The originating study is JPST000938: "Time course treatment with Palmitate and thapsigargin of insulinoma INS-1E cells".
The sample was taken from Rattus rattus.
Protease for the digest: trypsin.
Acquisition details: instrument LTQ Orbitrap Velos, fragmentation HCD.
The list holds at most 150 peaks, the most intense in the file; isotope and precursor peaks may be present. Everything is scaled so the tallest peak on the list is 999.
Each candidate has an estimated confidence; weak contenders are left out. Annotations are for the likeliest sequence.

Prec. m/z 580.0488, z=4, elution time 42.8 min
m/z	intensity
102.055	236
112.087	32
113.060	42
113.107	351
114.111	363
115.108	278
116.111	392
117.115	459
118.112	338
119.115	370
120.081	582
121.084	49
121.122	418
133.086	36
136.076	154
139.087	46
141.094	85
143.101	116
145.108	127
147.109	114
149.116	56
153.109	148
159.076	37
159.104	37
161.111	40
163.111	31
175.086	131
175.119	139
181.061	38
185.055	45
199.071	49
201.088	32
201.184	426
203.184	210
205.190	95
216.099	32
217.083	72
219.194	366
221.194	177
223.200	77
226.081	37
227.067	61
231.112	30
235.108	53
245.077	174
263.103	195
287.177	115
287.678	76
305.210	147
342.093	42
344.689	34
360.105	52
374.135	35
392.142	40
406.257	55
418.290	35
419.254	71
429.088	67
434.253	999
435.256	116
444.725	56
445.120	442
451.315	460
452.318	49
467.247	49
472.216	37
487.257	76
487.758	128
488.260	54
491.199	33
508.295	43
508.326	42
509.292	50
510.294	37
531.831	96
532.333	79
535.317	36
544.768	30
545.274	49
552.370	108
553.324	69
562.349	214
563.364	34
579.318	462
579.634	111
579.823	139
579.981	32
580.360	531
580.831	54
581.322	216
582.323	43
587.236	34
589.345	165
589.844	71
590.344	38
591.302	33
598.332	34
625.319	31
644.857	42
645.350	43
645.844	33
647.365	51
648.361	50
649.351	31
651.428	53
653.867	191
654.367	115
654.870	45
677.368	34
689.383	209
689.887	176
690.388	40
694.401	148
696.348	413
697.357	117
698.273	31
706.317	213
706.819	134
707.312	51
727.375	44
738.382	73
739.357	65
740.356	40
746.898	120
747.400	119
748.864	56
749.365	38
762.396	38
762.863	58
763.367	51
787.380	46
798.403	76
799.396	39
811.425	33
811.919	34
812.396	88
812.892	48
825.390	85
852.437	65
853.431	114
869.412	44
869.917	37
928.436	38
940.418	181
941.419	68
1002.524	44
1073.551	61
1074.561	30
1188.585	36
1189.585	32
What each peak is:
y1 +K(itraq8): 451.315
y3 +NE: 694.401
y6++ +RLV: 531.831
y7++ +D: 589.345
y8++ +E: 653.867
y9++ +A: 689.383
y10++ +D: 746.898
y11++ +E: 811.425
b1 +(itraq8)-E: 434.253
b3 +FD: 696.348
b4 +E: 825.390
b5 +D: 940.418
b9++: 706.317
b10++ +L: 762.863
b11++ +V: 812.396
b12++ +N: 869.412
y2-H2O: 562.349
y3-NH3: 677.368
y8-H2O++: 644.857
y8-NH3++: 645.350
y10-NH3++: 738.382
a1: 406.257
a2: 553.324
int. DED-H2O: 342.093
int. DED: 360.105
int. FDE-H2O: 374.135
int. FDE: 392.142
int. AEDR: 472.216
E immonium: 102.055
R-NH3 immonium: 112.087
whole tag: 305.210
tag reporter: 113.107
tag reporter: 114.111
tag reporter: 115.108
tag reporter: 116.111
tag reporter: 117.115
tag reporter: 118.112
tag reporter: 119.115
tag reporter: 121.122
b1 isotope: 435.256
y1 isotope: 452.318
y6++ isotope: 532.333
y7++ isotope: 589.844
y7++ 2nd isotope: 590.344
y8-NH3++ isotope: 645.844
y8++ isotope: 654.367
y8++ 2nd isotope: 654.870
y9++ isotope: 689.887
y9++ 2nd isotope: 690.388
b3 isotope: 697.357
b9++ isotope: 706.819
b9++ 2nd isotope: 707.312
y10++ isotope: 747.400
b10++ isotope: 763.367
y11++ isotope: 811.919
b11++ isotope: 812.892
b12++ isotope: 869.917
b5 isotope: 941.419
Match: (itraq8)-EFDEDAEDRLVNEK(itraq8)
Estimated probability: 99%
Other contenders: -
Elemental formula: C85[13C]14H157N25[15N]2O36
Theoretical neutral mass: 2316.1695 Da
Precursor mass error: -1.5 ppm
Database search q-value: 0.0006
Order taken from the database: F2-D3